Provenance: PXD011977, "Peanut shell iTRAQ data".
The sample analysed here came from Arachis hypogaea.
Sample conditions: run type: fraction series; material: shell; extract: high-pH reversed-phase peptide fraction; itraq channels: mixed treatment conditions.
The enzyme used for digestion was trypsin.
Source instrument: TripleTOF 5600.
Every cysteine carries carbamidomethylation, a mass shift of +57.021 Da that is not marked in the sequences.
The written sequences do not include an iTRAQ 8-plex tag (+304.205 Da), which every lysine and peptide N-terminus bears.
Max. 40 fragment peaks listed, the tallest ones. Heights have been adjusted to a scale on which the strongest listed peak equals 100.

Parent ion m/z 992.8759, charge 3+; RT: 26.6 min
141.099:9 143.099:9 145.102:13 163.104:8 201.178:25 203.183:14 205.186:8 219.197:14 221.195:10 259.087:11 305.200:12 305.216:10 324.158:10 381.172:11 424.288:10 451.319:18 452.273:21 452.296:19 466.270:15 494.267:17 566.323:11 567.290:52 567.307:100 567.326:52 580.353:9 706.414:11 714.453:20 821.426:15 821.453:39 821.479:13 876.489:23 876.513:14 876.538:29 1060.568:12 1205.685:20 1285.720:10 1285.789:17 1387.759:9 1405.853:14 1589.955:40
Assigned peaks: 324.158 -> int(PPE); 424.288 -> a1; 451.319 -> y1; 452.273 -> b1; 567.307 -> b2; 580.353 -> y2; 876.513 -> y5; 1060.568 -> b7; 1205.685 -> y17 2+; 1387.759 -> b10; 1405.853 -> y7; 1589.955 -> y9
Top hit: FDPPEGIVLDPSPKPQAEK
Confidence: 90%
Mods: only the fixed ones
Mass error: -22.7 ppm
Matched intensity: 36%
Bond coverage: 8 of 18
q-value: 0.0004
Measured neutral mass: 2975.606 Da